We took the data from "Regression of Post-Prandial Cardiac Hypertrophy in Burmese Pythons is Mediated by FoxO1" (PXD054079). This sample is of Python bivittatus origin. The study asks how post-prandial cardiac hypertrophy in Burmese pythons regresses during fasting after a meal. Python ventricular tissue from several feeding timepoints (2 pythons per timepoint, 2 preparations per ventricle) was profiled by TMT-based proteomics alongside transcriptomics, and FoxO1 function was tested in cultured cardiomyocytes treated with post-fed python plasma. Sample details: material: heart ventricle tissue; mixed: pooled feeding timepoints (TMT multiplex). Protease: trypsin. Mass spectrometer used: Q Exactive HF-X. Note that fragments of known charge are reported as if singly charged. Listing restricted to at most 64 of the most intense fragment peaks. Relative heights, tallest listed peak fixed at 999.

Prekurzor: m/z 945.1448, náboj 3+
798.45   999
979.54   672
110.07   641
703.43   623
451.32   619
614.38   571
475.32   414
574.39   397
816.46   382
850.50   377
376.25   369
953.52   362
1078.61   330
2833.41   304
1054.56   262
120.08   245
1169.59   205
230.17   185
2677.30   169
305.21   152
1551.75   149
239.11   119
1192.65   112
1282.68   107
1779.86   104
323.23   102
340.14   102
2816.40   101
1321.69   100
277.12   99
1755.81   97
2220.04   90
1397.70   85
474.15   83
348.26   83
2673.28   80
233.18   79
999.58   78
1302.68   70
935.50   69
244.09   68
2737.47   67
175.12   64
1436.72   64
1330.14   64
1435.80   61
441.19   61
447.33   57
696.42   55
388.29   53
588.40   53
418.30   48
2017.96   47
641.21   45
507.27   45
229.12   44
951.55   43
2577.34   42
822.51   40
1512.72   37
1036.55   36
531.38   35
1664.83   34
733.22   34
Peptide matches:
1) (tmtpro)-AVVEFEVNEDDIDTHW(ox)YK(tmtpro) (fairly confident, 90%)
Precursor error: +0.8 ppm; Share of listed intensity explained: 87%; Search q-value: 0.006; From protein: Titin (TTN, A0A9F5I8Y1); Protein positions: 3143-3160; Organism: Python bivittatus
Marked peaks: 110.07 imm(H), 120.08 imm(F), 229.12 VE internal, 239.11 TH internal, 244.09 NE internal, 277.12 EF internal, 305.21 intact tag, 340.14 HW(ox) internal, 348.26 a1, 376.25 b1, 441.19 THW(ox) internal, 447.33 a2, 451.32 y1, 474.15 NEDD internal, 475.32 b2, 574.39 b3, 614.38 y2, 703.43 b4, 798.45 y3-H2O, 816.46 y3, 822.51 a5, 850.50 b5, 935.50 y4-H2O, 951.55 a6, 953.52 y4, 979.54 b6, 1036.55 y5-H2O, 1054.56 y5, 1078.61 b7, 1169.59 y6, 1192.65 b8, 1282.68 y7, 1321.69 b9, 1397.70 y8, 1436.72 b10, 1512.72 y9, 1551.75 b11, 1664.83 b12, 1755.81 y11, 1779.86 b13, 2017.96 b15, 2220.04 b16, 2833.41 p